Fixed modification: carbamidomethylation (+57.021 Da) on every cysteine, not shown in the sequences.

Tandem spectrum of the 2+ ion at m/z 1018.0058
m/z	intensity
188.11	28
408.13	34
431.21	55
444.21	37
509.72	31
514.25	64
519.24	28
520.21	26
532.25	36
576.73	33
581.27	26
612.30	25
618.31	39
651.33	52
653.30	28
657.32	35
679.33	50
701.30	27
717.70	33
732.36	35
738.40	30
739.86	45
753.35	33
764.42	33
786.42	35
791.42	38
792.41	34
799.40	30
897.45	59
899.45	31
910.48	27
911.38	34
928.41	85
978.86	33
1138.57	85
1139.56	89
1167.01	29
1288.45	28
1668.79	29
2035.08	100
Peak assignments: b8 at 928.41 | b10 at 1138.57 | y7 at 897.45 | b11^2 at 618.31 | b8-NH3 at 911.38
Best candidate: AFHITNDEPIPFWTFLS
ID confidence: possible, 50%
Measured neutral mass: 2033.997 Da

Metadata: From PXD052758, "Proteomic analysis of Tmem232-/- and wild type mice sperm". The sample material stems from Mus musculus. Conditions of this sample: material: sperm from caudal epididymis; time: 8 weeks old; multiplexed genotypes: Tmem232 knockout and wild type. For digestion, trypsin was used. What were the spectra measured on? timsTOF Pro. Where isotope peaks gave a fragment's charge, it was converted to its singly charged m/z.